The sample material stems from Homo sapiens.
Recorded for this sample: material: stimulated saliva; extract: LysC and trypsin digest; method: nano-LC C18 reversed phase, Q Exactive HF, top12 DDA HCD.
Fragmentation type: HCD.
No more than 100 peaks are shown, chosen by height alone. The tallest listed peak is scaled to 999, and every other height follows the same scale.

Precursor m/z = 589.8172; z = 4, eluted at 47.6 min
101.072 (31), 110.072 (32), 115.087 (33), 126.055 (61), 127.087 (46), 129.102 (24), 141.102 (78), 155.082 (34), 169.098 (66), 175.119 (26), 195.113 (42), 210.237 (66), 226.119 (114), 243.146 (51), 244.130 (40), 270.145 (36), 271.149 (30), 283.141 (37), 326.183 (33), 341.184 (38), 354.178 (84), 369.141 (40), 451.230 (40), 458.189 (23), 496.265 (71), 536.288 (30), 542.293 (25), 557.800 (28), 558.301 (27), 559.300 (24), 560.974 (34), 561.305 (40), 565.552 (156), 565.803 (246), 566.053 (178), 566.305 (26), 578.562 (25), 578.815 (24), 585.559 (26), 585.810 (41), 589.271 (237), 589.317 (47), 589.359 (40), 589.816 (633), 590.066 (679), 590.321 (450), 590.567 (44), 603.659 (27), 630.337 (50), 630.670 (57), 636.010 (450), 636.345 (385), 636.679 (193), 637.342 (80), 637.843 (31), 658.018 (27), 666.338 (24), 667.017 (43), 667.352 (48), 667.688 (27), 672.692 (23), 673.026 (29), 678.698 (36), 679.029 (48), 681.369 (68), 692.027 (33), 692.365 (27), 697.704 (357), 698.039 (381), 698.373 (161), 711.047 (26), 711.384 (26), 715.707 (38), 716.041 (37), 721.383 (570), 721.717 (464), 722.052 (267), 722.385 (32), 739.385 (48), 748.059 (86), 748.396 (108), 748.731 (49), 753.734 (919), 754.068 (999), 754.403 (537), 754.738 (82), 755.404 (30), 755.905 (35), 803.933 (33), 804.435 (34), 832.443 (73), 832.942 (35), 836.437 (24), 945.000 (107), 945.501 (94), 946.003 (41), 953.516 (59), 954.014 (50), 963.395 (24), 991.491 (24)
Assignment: PPAGQPQGPPRPPQGGRPSRPPQ
Match probability: 99%
Runners-up: -
Modified residues: none
Neutral mass: 2355.240 Da
Peak assignments: y2 = 244.130 | y3 = 341.184 | y6 = 681.369 | y16^3 = 560.974 | y17^3 = 603.659 | y18^2 = 953.516 | y18^3 = 636.010 | y19^3 = 678.698 | y20^3 = 697.704 | y21^3 = 721.383 | y22^3 = 753.734 | y22^4 = 565.552 | b2 = 195.113 | b5 = 451.230 | b11^2 = 542.293 | b20^3 = 672.692 | y2-H2O = 226.119 | y15-NH3^2 = 803.933 | y16-NH3^2 = 832.443 | y18-NH3^2 = 945.000 | b13-H2O^2 = 630.337 | parent-NH3^4 = 585.559 | parent^4 = 589.816 | internal-GP-CO = 127.087 | internal-PA-CO = 141.102 | internal-GP = 155.082 | internal-PA = 169.098 | internal-GQP = 283.141 | internal-QPQ = 354.178 | internal-PQGGR = 496.265 | immonium Q = 101.072 | y16^3+i = 561.305 | y22^4+i = 565.803 | y22^4+2i = 566.053 | y22^4+3i = 566.305 | parent-NH3^4+i = 585.810 | parent^4+i = 590.066 | parent^4+2i = 590.321 | parent^4+3i = 590.567 | y18^3+i = 636.345 | y18^3+2i = 636.679 | b20^3+i = 673.026 | y19^3+i = 679.029 | y20^3+i = 698.039 | y20^3+2i = 698.373 | y21^3+i = 721.717 | y21^3+2i = 722.052 | y21^3+3i = 722.385 | y22^3+i = 754.068 | y22^3+2i = 754.403 | y22^3+3i = 754.738 | y15-NH3^2+i = 804.435 | y16-NH3^2+i = 832.942 | y18-NH3^2+i = 945.501 | y18-NH3^2+2i = 946.003 | y18^2+i = 954.014